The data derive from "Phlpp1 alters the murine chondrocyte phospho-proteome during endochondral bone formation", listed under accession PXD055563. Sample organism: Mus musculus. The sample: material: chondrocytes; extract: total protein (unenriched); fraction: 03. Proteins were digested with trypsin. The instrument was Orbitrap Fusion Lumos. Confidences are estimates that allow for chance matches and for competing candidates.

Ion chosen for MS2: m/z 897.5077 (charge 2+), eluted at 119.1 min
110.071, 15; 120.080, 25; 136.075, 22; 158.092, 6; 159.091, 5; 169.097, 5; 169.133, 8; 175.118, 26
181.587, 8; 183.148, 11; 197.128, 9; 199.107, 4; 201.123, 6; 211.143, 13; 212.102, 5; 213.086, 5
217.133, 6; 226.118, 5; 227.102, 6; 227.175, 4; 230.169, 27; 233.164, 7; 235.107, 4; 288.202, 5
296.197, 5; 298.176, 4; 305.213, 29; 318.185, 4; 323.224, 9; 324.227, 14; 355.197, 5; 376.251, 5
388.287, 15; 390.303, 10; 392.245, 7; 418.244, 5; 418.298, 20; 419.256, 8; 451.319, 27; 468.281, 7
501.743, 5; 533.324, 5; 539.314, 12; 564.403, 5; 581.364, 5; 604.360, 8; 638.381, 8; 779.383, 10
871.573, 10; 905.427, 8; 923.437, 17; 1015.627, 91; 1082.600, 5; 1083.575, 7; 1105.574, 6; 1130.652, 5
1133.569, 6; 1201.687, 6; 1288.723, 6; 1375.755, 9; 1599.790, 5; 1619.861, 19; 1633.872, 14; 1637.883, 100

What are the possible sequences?
(tmtpro)-NSSADGSPLLLFLR (confidence 0.99)

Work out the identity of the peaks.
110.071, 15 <?>; 120.080, 25 <imm F>; 136.075, 22 <?>; 158.092, 6 <y1-NH3+>; 159.091, 5 <?>; 169.097, 5 <?>; 169.133, 8 <?>; 175.118, 26 <y1+>
181.587, 8 <?>; 183.148, 11 <?>; 197.128, 9 <?>; 199.107, 4 <?>; 201.123, 6 <?>; 211.143, 13 <?>; 212.102, 5 <?>; 213.086, 5 <?>
217.133, 6 <?>; 226.118, 5 <?>; 227.102, 6 <?>; 227.175, 4 <?>; 230.169, 27 <?>; 233.164, 7 <?>; 235.107, 4 <?>; 288.202, 5 <y2+>
296.197, 5 <?>; 298.176, 4 <internal-SPL>; 305.213, 29 <whole tag>; 318.185, 4 <?>; 323.224, 9 <?>; 324.227, 14 <internal-PLL>; 355.197, 5 <internal-GSPL>; 376.251, 5 <?>
388.287, 15 <?>; 390.303, 10 <?>; 392.245, 7 <?>; 418.244, 5 <y3-NH3+>; 418.298, 20 <?>; 419.256, 8 <b1+>; 451.319, 27 <?>; 468.281, 7 <?>
501.743, 5 <?>; 533.324, 5 <?>; 539.314, 12 <?>; 564.403, 5 <?>; 581.364, 5 <?>; 604.360, 8 <?>; 638.381, 8 <?>; 779.383, 10 <b5+>
871.573, 10 <y7+>; 905.427, 8 <b7-H2O+>; 923.437, 17 <b7+>; 1015.627, 91 <y9+>; 1082.600, 5 <?>; 1083.575, 7 <?>; 1105.574, 6 <a9+>; 1130.652, 5 <y10+>
1133.569, 6 <b9+>; 1201.687, 6 <y11+>; 1288.723, 6 <y12+>; 1375.755, 9 <y13+>; 1599.790, 5 <?>; 1619.861, 19 <?>; 1633.872, 14 <?>; 1637.883, 100 <?>

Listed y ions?
y1, y2, y7, y9, y10, y11, y12 and y13.

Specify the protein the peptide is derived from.
Nucleolar protein 9 (Nop9, Q8BMC4), residues 311 to 324.

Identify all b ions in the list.
b1, b5, b7 and b9.

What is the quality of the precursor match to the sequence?
The calculated value is m/z 897.5077, and the resulting error is 0.0 ppm.